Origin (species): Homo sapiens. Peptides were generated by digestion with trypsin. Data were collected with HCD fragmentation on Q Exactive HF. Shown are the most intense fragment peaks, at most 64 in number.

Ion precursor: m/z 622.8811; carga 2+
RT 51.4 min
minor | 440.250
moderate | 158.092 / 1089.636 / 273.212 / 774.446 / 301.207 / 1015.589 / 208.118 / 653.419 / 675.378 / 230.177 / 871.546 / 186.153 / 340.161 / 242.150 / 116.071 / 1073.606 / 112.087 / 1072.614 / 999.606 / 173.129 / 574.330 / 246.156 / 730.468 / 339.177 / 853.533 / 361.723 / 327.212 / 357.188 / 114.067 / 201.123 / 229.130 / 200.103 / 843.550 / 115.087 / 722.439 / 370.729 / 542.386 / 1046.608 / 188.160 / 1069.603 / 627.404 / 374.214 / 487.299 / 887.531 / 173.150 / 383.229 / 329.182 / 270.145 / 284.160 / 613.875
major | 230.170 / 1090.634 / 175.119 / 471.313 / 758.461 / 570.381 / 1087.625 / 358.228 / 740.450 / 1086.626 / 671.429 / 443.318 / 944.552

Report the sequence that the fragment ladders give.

Charge 2+ and m/z 622.8811 put the neutral mass of the precursor at 1243.748 Da.

y series | from C-terminus | start H2O + H+ (19.018):
y1 175.119: +156.101 = R
y2 246.156: +71.037 = A
y3 374.214: +128.058 = Q
y4 487.299: +113.085 = L/I
y5 574.330: +87.031 = S
y6 675.378: +101.048 = T
y7 774.446: +99.068 = V
y8 887.531: +113.085 = L/I
y9 944.552: +57.021 = G
Delta (MH+ - last y): 300.20 = A with the terminal +229.16

b series, reading in from the N-terminus, initial value a proton (1.007):
b1 301.207: +300.200 = A with the terminal +229.16
b2 358.228: +57.021 = G
b3 471.313: +113.085 = L/I
b4 570.381: +99.068 = V
b5 671.429: +101.048 = T
b6 758.461: +87.032 = S
b7 871.546: +113.085 = L/I
b8 999.606: +128.060 = Q
From the last b ion to the whole peptide (MH+ - H2O): 227.14 = a gap that may be A + R, or L/I + N, or Q + V (this step gives no order)

Peptide: [TMT6plex]-AGIVTSLQAR | calculated mass: 1243.745 Da. The steps do not tell L from I, so the letters chosen there are not shown by the ladders.

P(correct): 99%
Labelled peaks: 175.119 (y1 +R); 246.156 (y2 +A); 374.214 (y3 +Q); 487.299 (y4 +L); 574.330 (y5 +S); 675.378 (y6 +T); 774.446 (y7 +V); 887.531 (y8 +I); 944.552 (y9 +G); 301.207 (b1 +[TMT6plex]-A); 358.228 (b2 +G); 471.313 (b3 +I); 570.381 (b4 +V); 671.429 (b5 +T); 758.461 (b6 +S); 871.546 (b7 +L); 999.606 (b8 +Q); 158.092 (y1-NH3); 229.130 (y2-NH3); 357.188 (y3-NH3); 653.419 (b5-H2O); 740.450 (b6-H2O); 853.533 (b7-H2O); 273.212 (a1); 443.318 (a3); 542.386 (a4); 730.468 (a6); 843.550 (a7); 613.875 (parent-H2O^2); 173.129 (internal-VT-CO); 200.103 (internal-QA); 201.123 (internal-VT); 242.150 (internal-LQ); 329.182 (internal-SLQ); 112.087 (immonium R-NH3); 230.170 (tag ion)